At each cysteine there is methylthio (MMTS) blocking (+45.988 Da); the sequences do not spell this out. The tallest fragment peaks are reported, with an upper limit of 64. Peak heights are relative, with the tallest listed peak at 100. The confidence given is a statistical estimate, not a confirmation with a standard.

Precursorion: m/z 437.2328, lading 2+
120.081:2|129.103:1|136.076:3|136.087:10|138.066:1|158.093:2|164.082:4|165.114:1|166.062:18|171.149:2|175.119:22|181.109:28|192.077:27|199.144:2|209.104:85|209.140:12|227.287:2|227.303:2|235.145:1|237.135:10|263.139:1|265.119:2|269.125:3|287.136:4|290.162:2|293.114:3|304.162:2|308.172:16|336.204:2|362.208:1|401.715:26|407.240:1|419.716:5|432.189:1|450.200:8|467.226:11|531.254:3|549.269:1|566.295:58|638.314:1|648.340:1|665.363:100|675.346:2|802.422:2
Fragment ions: 175.12: y1, 304.16: y2, 467.23: y3, 566.30: y4, 665.36: y5, 802.42: y6, 401.72: y6 2+, 209.10: b2, 308.17: b3, 407.24: b4, 158.09: y1-NH3, 287.14: y2-NH3, 450.20: y3-NH3, 549.27: y4-NH3, 648.34: y5-NH3, 290.16: b3-H2O, 181.11: a2, 171.15: internal-VV-CO, 199.14: internal-VV, 209.14: internal-HV-CO, 235.15: internal-VY-CO, 237.14: internal-HV, 263.14: internal-VY, 265.12: internal-YE-CO, 293.11: internal-YE, 336.20: internal-HVV, 362.21: internal-VVY, 136.08: imm(Y)
Assignment: AHVVYER
Confidence in the match: 99%
PTMs: none; Chemical formula: C39H60N12O11; Calculated mass: 872.4505 Da; Mass error: +0.7 ppm; Bonds covered: 6 of 6; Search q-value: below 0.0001; Observed mass: 872.451 Da; Residues the ladder does not order: none

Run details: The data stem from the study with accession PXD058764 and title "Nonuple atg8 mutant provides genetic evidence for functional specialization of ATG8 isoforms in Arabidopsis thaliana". The origin of the sample is Arabidopsis thaliana. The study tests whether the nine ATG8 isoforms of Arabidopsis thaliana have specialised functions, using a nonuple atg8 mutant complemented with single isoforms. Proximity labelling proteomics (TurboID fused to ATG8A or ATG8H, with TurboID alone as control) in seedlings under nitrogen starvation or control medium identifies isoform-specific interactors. Experimental condition: strain: Col-0; material: seedlings, 7-day-old; extract: streptavidin pull-down of biotinylated proteins, on-bead trypsin digest. The digesting enzyme was trypsin. Fragmentation was carried out by HCD, with Orbitrap Exploris 480 as the instrument.